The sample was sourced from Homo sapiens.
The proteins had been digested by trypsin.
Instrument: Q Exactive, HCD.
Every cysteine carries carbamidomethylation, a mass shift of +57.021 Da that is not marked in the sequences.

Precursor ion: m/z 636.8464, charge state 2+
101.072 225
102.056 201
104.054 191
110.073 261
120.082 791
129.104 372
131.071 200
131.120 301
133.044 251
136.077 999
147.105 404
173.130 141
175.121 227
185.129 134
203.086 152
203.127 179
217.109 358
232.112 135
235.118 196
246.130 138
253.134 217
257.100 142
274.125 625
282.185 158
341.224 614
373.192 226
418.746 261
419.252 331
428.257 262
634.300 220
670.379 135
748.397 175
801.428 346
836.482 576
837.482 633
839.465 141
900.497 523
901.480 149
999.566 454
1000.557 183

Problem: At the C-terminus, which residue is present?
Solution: It is lysine (K).

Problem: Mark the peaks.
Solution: imm(E) = 102.056; imm(M) = 104.054; y1-H2O = 129.104; imm(C(cam)) = 133.044; a2 = 246.130; b2 = 274.125; y3 = 341.224; b3 = 373.192; y4 = 428.257; y6 = 670.379; y7 = 801.428; y8 = 900.497; y9 = 999.566

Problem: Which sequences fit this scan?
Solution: ICVVMLESPPK
Match confidence: confident, 99%

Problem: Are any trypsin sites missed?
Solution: Missed cleavages: none.

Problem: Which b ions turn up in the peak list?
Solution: b2 and b3.

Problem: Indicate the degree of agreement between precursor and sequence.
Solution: A theoretical m/z of 636.8382 puts the error at +12.9 ppm.